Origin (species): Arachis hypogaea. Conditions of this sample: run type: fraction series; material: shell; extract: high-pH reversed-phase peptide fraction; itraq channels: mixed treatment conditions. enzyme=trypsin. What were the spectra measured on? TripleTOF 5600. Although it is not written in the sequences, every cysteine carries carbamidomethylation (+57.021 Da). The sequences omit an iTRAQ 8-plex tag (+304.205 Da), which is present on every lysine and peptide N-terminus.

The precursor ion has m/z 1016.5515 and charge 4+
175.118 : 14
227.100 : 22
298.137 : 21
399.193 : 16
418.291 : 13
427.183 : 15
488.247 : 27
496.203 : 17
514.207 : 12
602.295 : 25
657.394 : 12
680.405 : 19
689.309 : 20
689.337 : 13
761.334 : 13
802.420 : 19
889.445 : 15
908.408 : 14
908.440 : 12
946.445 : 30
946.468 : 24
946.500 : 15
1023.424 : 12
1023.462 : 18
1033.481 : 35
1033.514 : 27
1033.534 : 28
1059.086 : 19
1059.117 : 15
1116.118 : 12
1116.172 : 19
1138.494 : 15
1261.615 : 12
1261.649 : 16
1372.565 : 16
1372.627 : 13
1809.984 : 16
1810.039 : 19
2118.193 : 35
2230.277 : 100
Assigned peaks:
m/z 175.118: y1+
m/z 488.247: y4+
m/z 602.295: y5+
m/z 802.420: y7+
m/z 889.445: y8+
m/z 946.468: y9+
m/z 1033.481: y10+
m/z 1261.615: y12+
m/z 418.291: b1+
Candidate: IFNGSGKPIDNGPPILPEAYLDISGSSINPSER
Conf.: 0.90
Elemental formula: C167[13C]14H288N46[15N]2O57 | Theoretical neutral mass: 4062.1523 Da | Bond coverage: 9 of 32 | Order not fixed by the main ion series: F2-L21, D22-I23, S27-I28, P30-E32